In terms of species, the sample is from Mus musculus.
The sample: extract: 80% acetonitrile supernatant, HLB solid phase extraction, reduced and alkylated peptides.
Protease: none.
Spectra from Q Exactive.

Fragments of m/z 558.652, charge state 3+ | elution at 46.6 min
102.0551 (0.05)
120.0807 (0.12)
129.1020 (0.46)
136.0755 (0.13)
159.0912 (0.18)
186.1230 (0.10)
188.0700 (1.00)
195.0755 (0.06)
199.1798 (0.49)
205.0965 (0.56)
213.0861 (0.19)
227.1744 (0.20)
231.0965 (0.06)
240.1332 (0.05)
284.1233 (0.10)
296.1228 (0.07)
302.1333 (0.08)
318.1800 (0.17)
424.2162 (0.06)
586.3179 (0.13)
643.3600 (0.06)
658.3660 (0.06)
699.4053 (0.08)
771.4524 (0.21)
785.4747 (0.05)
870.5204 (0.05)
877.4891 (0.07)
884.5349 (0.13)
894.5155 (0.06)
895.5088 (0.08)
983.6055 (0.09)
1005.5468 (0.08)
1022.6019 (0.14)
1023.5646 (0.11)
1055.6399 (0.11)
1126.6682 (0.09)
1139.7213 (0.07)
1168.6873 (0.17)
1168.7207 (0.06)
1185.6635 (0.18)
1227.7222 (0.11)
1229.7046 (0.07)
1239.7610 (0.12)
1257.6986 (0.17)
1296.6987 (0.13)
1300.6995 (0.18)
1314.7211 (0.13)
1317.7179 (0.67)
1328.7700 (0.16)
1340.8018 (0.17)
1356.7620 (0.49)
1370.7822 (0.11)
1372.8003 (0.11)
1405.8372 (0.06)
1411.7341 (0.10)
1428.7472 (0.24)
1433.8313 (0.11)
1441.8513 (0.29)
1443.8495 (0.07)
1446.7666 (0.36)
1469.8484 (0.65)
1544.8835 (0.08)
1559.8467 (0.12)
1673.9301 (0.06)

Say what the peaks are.
b(14) (1469.8484), y(1) (205.0965), b(13) (1356.7620), a(14) (1441.8513), b(2)-H2O (213.0861), Imm-W (159.0912), y(2) (318.1800), b(12) (1257.6986), a(13) (1328.7700), b(6) (586.3179), y(12) (1372.8003), b(3)-H2O (284.1233), y(14) (1544.8835), b(7) (699.4053), b(3) (302.1333), y(13) (1443.8495), a(12) (1229.7046), b(2) (231.0965), precursor (1673.9301), a(1) (102.0551)

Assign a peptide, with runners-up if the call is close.
(+42.01)-STAGKVIKC(+57.02)KAAVLW (very high, 99%)

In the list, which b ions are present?
b2, b3, b6, b7, b12, b13 and b14.

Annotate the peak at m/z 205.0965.
At m/z 205.0965 the ion is y(1), which denotes the last residue (W), charge 1+.